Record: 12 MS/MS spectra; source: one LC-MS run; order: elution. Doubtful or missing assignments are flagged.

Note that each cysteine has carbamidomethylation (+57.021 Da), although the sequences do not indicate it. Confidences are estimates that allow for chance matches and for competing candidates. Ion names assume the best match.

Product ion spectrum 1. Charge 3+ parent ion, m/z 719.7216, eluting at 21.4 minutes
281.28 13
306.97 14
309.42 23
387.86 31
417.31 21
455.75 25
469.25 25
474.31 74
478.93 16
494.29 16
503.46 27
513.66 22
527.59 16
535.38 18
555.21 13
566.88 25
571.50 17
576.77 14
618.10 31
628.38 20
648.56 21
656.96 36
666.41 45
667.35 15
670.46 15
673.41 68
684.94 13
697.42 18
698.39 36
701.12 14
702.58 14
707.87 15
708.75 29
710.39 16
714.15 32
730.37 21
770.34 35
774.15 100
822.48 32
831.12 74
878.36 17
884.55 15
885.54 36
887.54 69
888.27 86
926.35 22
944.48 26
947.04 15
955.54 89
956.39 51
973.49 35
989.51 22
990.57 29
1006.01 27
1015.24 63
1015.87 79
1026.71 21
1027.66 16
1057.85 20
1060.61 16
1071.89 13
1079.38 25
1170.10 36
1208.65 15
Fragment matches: 387.86 (y7++) | 474.31 (y4) | 513.66 (b11++) | 628.38 (y13-H2O++) | 670.46 (a7) | 673.41 (y6) | 698.39 (b7) | 730.37 (y15++) | 774.15 (y16++) | 831.12 (y17++) | 884.55 (b9) | 887.54 (y18++) | 944.48 (y19++) | 955.54 (b10 or b20++) | 989.51 (y9) | 1006.01 (b21++ or y21-H2O++) | 1015.24 (y21++) | 1026.71 (b11) | 1027.66 (b11 isotope) | 1060.61 (y10)
Candidate peptides:
1. KAAILNSAN[+0.9840]AAAANTTAKPETK, 70%
2. KAAILN[+0.9840]SANAAAANTTAKPETK, 15%
3. KAAILNSANAAAAN[+0.9840]TTAKPETK, 5%
Localization is not certain.

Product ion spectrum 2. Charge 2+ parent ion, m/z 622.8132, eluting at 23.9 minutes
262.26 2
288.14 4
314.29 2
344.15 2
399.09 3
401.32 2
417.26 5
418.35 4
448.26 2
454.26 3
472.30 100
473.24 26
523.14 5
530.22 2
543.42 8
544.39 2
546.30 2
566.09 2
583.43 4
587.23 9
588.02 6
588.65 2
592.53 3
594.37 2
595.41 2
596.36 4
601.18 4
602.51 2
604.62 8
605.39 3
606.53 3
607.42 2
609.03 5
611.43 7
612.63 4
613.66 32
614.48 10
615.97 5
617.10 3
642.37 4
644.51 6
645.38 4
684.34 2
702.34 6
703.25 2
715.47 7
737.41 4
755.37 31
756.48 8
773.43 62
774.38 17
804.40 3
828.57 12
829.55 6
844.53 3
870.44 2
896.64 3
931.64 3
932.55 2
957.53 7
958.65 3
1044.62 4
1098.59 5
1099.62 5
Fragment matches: 401.32 (b4) | 454.26 (y4-H2O) | 472.30 (y4) | 473.24 (y4 isotope) | 543.42 (y5) | 544.39 (y5 isotope) | 583.43 (b6-H2O) | 587.23 (y11++) | 613.66 (prec-H2O++) | 644.51 (y6) | 684.34 (b7-H2O) | 702.34 (b7) | 703.25 (b7 isotope) | 715.47 (y7) | 755.37 (b8-H2O) | 773.43 (b8) | 774.38 (b8 isotope) | 844.53 (y8) | 870.44 (b9) | 931.64 (y9) | 932.55 (y9 isotope) | 1044.62 (y10) | 1098.59 (b11)
Candidate peptides:
1. AQ[+0.9840]LSEATAPPMK, 98%

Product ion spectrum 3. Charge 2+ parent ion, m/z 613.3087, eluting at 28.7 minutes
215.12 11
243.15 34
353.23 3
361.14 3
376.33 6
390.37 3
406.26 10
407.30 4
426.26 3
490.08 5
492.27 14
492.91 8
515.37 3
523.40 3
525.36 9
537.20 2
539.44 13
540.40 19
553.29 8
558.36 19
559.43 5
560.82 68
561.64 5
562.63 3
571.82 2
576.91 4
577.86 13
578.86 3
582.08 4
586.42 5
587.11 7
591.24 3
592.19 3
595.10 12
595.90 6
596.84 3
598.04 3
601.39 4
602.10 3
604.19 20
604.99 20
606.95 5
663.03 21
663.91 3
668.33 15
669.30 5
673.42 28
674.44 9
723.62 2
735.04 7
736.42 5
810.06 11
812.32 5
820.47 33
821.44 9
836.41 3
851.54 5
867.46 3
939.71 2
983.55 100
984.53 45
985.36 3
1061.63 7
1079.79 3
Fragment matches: 215.12 (a2) | 243.15 (b2) | 390.37 (y4) | 406.26 (b3) | 407.30 (b3 isotope) | 492.27 (y9++) | 525.36 (a4) | 540.40 (y6-H2O) | 553.29 (b4) | 558.36 (y6) | 559.43 (y6 isotope) | 604.19 (prec-H2O++) | 668.33 (b5) | 669.30 (b5 isotope) | 673.42 (y7) | 674.44 (y7 isotope) | 820.47 (y8) | 821.44 (y8 isotope) | 836.41 (b7) | 983.55 (y9) | 984.53 (y9 isotope) | 1061.63 (b10-H2O)
Candidate peptides:
1. LEYFN[+0.9840]PAGSVK, 99%

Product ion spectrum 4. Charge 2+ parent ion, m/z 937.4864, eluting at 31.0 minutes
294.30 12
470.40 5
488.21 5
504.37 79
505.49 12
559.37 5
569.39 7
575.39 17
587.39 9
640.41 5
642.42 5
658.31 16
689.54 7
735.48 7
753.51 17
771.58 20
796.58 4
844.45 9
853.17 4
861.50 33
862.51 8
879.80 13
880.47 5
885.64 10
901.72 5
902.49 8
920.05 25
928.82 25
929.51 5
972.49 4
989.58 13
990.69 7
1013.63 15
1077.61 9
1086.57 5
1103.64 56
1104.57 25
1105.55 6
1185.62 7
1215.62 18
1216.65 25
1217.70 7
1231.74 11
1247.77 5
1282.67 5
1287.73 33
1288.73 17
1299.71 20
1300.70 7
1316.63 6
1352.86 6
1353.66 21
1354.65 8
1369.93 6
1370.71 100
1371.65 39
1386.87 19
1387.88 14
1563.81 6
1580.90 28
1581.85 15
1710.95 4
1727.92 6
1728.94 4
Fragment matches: 294.30 (y2) | 470.40 (b5-H2O) | 488.21 (b5) | 504.37 (y4) | 505.49 (y4 isotope) | 559.37 (a6) | 569.39 (b6-H2O) | 575.39 (y5) | 587.39 (b6) | 640.41 (b7-H2O) | 658.31 (b7) | 689.54 (y6) | 753.51 (b8-H2O) | 771.58 (b8) | 844.45 (y8-NH3 or y16++) | 861.50 (y8) | 862.51 (y8 isotope) | 885.64 (b9) | 928.82 (prec-H2O++) | 972.49 (y9-NH3) | 989.58 (y9) | 990.69 (y9 isotope) | 1013.63 (b10) | 1086.57 (y10-NH3) | 1103.64 (y10) | 1104.57 (y10 isotope) | 1185.62 (b12) | 1216.65 (y11) | 1217.70 (y11 isotope) | 1282.67 (b13-NH3) | 1287.73 (y12) | 1288.73 (y12 isotope) | 1299.71 (b13) | 1300.70 (b13 isotope) | 1353.66 (b14-NH3) | 1354.65 (b14-NH3 isotope) | 1370.71 (b14) | 1371.65 (b14 isotope) | 1386.87 (y13) | 1387.88 (y13 isotope) | 1563.81 (b16-NH3) | 1580.90 (b16) | 1581.85 (b16 isotope) | 1710.95 (b17-NH3) | 1727.92 (b17) | 1728.94 (b17 isotope)
Candidate peptides:
1. DASTIVAINQN[+0.9840]GNAPIFK, 95%

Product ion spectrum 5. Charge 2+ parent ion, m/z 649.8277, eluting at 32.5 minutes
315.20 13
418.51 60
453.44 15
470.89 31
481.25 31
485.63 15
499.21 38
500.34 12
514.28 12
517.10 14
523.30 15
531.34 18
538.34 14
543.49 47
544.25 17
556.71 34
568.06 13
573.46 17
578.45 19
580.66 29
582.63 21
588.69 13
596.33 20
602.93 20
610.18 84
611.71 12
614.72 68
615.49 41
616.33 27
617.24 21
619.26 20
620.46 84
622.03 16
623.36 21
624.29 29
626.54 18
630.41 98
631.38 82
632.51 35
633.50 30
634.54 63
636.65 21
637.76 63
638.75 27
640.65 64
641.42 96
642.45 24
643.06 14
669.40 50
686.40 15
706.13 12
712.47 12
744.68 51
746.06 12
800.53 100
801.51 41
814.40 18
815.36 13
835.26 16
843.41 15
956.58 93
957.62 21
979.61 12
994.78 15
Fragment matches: 315.20 (a4) | 499.21 (b6) | 500.34 (b6 isotope) | 538.34 (b7-H2O) | 630.41 (y5) | 640.65 (prec-H2O++) | 669.40 (b8) | 800.53 (y7) | 801.51 (y7 isotope) | 956.58 (y9) | 957.62 (y9 isotope)
Candidate peptides:
1. N[+0.9840]AGVGVGLPDWGR, 50%
2. something unlisted, 50%

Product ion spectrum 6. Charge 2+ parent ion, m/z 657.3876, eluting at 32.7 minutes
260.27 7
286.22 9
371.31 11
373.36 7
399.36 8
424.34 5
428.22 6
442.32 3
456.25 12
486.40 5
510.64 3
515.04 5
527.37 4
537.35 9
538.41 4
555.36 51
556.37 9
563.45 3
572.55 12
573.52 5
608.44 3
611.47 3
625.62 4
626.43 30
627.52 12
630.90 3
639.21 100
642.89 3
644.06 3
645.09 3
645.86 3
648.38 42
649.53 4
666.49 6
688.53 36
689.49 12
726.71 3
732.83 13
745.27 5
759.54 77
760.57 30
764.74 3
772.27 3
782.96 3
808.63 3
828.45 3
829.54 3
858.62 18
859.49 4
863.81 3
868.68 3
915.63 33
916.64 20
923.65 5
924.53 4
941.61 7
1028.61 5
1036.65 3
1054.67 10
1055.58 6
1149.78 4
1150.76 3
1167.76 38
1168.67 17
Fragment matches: 260.27 (y2) | 286.22 (b3) | 371.31 (a4) | 373.36 (y3) | 399.36 (b4) | 456.25 (b5) | 486.40 (y4) | 515.04 (y10++) | 527.37 (a6) | 537.35 (b6-H2O) | 538.41 (b6-H2O isotope) | 555.36 (b6) | 556.37 (b6 isotope) | 572.55 (y11++) | 573.52 (y5) | 608.44 (b7-H2O) | 626.43 (b7) | 627.52 (b7 isotope) | 648.38 (prec-H2O++) | 688.53 (y6) | 689.49 (y6 isotope) | 759.54 (y7) | 760.57 (y7 isotope) | 828.45 (b9) | 858.62 (y8) | 859.49 (y8 isotope) | 915.63 (y9) | 916.64 (y9 isotope) | 923.65 (b10-H2O) | 941.61 (b10) | 1028.61 (y10) | 1036.65 (b11-H2O) | 1054.67 (b11) | 1055.58 (b11 isotope) | 1149.78 (b12-H2O) | 1167.76 (b12) | 1168.67 (b12 isotope)
Candidate peptides:
1. GIDLGVAN[+0.9840]SILIK, 99%

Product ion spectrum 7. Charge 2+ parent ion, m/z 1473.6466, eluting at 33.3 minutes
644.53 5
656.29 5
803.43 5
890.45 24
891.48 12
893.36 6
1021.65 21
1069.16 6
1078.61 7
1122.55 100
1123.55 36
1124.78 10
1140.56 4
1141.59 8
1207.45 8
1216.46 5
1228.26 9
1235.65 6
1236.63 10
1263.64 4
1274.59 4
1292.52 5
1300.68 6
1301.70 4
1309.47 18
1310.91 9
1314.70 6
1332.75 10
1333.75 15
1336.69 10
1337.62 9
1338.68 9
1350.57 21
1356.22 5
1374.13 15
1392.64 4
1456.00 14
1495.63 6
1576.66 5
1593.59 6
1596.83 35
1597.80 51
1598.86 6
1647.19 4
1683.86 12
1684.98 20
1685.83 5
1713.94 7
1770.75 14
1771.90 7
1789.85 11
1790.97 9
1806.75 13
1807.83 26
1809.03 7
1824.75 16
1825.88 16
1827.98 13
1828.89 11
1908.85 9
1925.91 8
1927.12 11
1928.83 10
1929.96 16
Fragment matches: 644.53 (b5) | 803.43 (y7) | 890.45 (y8) | 891.48 (y8 isotope) | 1021.65 (y9) | 1122.55 (y10) | 1123.55 (y10 isotope) | 1235.65 (y11) | 1263.64 (b12) | 1336.69 (y12) | 1337.62 (y12 isotope) | 1350.57 (b13) | 1593.59 (b15-NH3) | 1596.83 (y14) | 1683.86 (y15) | 1770.75 (y16) | 1771.90 (y16 isotope) | 1806.75 (b17-H2O) | 1807.83 (b17-NH3) | 1824.75 (b17) | 1825.88 (b17 isotope) | 1827.98 (y17) | 1828.89 (y17 isotope) | 1908.85 (b18-NH3) | 1925.91 (b18) | 1928.83 (y18)
Candidate peptides:
1. SLEWQN[+0.9840]GSDTGSSPYTITMSSDEDPLK, 85%
2. something unlisted, 15%

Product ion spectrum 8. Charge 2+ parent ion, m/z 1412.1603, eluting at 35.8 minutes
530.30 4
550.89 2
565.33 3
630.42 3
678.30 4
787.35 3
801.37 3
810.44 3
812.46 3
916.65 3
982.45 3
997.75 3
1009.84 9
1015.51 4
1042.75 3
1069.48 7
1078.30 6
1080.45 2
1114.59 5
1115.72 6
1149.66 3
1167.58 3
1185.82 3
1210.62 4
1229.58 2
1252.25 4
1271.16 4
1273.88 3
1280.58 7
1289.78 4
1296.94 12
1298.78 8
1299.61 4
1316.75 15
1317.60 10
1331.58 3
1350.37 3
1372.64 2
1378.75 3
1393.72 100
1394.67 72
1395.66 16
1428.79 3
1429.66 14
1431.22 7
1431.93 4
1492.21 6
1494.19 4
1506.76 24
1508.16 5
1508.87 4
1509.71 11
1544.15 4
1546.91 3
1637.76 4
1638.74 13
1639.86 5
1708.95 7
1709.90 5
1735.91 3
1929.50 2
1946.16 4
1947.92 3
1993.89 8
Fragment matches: 530.30 (b5) | 678.30 (y6) | 801.37 (a8) | 812.46 (b8-NH3) | 1015.51 (b10) | 1114.59 (b11) | 1167.58 (b12-H2O) | 1185.82 (b12) | 1296.94 (y25++ or y12) | 1298.78 (b13-H2O) | 1316.75 (b13) | 1317.60 (b13 isotope) | 1393.72 (y13) | 1394.67 (y13 isotope) | 1429.66 (b14) | 1506.76 (y14) | 1508.87 (b15-H2O) | 1509.71 (b15-NH3) | 1637.76 (y15) | 1708.95 (y16) | 1709.90 (y16 isotope) | 1993.89 (y19)
Candidate peptides:
1. DN[+0.9840]GIEVLSGEVAMIPSTETSLSEEDAK selected as M+1, 85%
2. something unlisted, 15%

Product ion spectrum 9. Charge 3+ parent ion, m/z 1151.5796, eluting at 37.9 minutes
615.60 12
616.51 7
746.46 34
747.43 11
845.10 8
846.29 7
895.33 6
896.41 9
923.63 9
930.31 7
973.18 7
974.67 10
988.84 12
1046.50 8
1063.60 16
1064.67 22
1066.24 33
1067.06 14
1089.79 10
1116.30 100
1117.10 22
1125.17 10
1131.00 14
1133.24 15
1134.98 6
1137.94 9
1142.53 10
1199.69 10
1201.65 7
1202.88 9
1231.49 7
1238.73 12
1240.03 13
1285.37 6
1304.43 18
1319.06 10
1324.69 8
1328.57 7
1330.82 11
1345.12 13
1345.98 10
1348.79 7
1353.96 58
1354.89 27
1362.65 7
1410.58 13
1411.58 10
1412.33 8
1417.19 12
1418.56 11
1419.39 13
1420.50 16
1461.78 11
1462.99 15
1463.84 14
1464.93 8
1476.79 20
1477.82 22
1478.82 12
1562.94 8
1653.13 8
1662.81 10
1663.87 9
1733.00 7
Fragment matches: 746.46 (y6) | 747.43 (y6 isotope) | 896.41 (b16++) | 974.67 (y8) | 988.84 (b18++) | 1046.50 (y18++) | 1131.00 (y20++) | 1240.03 (b22++) | 1304.43 (b23++) | 1345.12 (b24-H2O++) | 1353.96 (b24++) | 1417.19 (y25++) | 1461.78 (b13) | 1476.79 (y12) | 1477.82 (y12 isotope) | 1562.94 (b14) | 1662.81 (y14) | 1663.87 (y14 isotope)
Candidate peptides:
1. ISLFCNVDKDAVVTN[+0.9840]LDAPELYEVPLM[+15.9949]LEK, 70%
2. something unlisted, 30%

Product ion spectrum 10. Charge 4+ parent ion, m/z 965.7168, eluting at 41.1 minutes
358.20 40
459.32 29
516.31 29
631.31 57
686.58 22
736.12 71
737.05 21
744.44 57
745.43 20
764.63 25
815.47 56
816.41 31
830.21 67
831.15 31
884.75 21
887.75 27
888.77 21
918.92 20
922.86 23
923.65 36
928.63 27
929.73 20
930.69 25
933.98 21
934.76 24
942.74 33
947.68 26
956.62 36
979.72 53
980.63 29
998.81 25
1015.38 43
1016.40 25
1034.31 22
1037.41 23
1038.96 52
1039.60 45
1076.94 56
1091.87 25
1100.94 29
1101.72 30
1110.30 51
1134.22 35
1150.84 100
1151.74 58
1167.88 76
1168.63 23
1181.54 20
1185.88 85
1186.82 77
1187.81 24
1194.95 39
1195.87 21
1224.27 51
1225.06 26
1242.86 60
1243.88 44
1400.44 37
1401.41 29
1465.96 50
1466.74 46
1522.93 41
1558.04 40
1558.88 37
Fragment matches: 358.20 (y3) | 459.32 (y4) | 516.31 (y5) | 631.31 (y6) | 686.58 (b12++) | 736.12 (b13++) | 744.44 (y7) | 745.43 (y7 isotope) | 764.63 (b14++) | 815.47 (y8) | 816.41 (y8 isotope) | 830.21 (b15++) | 887.75 (b16++) | 922.86 (b17++) | 928.63 (y9) | 929.73 (y9 isotope) | 979.72 (b18++) | 1037.41 (b19++) | 1100.94 (b20++ or y21++) | 1150.84 (b21++) | 1185.88 (b22++ or y23-H2O++) | 1194.95 (y23++) | 1242.86 (b23++) | 1400.44 (b26++) | 1465.96 (b27++) | 1558.04 (b29++)
Candidate peptides:
1. AVENVNYMAEHLVGMDALDQVALDEAMIAIDGTPNK selected as M+2, 80%
2. AVEN[+0.9840]VNYMAEHLVGMDALDQVALDEAMIAIDGTPNK selected as M+1, 10%
3. AVENVN[+0.9840]YMAEHLVGMDALDQVALDEAMIAIDGTPNK selected as M+1, 10%
Either deamidation, or the instrument picked a heavier isotope.

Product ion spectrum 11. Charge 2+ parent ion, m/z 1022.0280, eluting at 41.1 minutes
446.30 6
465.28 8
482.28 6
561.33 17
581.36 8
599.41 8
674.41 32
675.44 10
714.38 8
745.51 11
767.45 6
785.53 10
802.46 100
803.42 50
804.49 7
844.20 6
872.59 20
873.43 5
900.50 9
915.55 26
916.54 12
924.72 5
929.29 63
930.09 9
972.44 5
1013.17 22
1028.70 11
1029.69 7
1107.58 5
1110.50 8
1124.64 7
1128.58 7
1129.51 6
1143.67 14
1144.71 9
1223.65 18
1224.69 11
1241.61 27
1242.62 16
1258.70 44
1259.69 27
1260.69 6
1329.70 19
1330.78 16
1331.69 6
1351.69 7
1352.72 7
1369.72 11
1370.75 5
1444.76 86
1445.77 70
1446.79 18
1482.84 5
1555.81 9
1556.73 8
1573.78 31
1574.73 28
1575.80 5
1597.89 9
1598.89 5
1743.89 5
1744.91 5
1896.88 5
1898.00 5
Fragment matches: 446.30 (y4) | 561.33 (y5) | 581.36 (b6-H2O) | 599.41 (b6) | 674.41 (y6) | 675.44 (y6 isotope) | 714.38 (b7) | 745.51 (y7) | 767.45 (b8-H2O) | 785.53 (b8) | 802.46 (y8) | 803.42 (y8 isotope) | 844.20 (y16++) | 872.59 (y17++ or a9) | 900.50 (b9) | 915.55 (y9) | 916.54 (y9 isotope) | 929.29 (y18++) | 972.44 (y19++) | 1013.17 (prec-H2O++) | 1028.70 (y10) | 1029.69 (y10 isotope) | 1110.50 (b11-H2O) | 1128.58 (b11) | 1129.51 (b11 isotope) | 1143.67 (y11) | 1144.71 (y11 isotope) | 1223.65 (b12-H2O) | 1224.69 (b12-H2O isotope) | 1241.61 (b12) | 1242.62 (b12 isotope) | 1258.70 (y12) | 1259.69 (y12 isotope) | 1329.70 (y13) | 1330.78 (y13 isotope) | 1351.69 (b14-H2O) | 1369.72 (b14) | 1370.75 (b14 isotope) | 1444.76 (y14) | 1445.77 (y14 isotope) | 1482.84 (b15) | 1555.81 (y15-H2O) | 1573.78 (y15) | 1574.73 (y15 isotope) | 1597.89 (b16) | 1598.89 (b16 isotope) | 1743.89 (y17) | 1744.91 (y17 isotope) | 1896.88 (b19) | 1898.00 (b19 isotope)
Candidate peptides:
1. VSIGLEN[+0.9840]ADDLIGALDDALK, 98%

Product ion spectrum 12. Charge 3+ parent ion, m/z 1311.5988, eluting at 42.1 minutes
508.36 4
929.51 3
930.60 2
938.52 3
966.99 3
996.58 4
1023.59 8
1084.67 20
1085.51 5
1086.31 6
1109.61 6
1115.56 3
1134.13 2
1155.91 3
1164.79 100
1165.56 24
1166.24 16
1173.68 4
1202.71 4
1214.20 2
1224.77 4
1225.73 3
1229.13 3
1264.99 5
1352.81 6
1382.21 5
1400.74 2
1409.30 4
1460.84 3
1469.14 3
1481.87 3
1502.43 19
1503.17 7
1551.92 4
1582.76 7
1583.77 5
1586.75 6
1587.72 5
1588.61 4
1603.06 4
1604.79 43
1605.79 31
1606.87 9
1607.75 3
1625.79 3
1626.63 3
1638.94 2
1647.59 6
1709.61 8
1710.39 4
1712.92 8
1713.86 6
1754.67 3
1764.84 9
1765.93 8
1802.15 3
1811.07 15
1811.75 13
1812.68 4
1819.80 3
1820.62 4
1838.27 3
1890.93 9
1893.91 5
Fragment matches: 508.36 (y4) | 929.51 (b9) | 930.60 (b9 isotope) | 996.58 (y8) | 1084.67 (y18++) | 1109.61 (y9) | 1115.56 (b11) | 1164.79 (y19++) | 1202.71 (b12) | 1214.20 (y20++) | 1224.77 (y10) | 1225.73 (y10 isotope) | 1352.81 (y11) | 1409.30 (y24++) | 1481.87 (y12) | 1502.43 (y26++) | 1551.92 (y27++) | 1582.76 (y13) | 1583.77 (y13 isotope) | 1586.75 (b16-H2O) | 1604.79 (b16) | 1605.79 (b16 isotope) | 1709.61 (y30++) | 1712.92 (b31++) | 1764.84 (b17) | 1765.93 (b17 isotope) | 1811.07 (b33-H2O++) | 1819.80 (b33++)
Candidate peptides:
1. TQPSTPAFVGESDSTVCPDELMTEQDIEEVMTIFK selected as M+1, 90%

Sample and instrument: Source species: Eubacterium limosum. Sample details: strain: ATCC 8486; genome: CP019962.1; material: cells; treatment: gamma-butyrobetaine as growth substrate; dose: 50 mM; medium: defined anaerobic low salt medium. The digestion used trypsin. Instrument for these spectra: Orbitrap Fusion. Expect fragment mass errors of up to 0.5 m/z.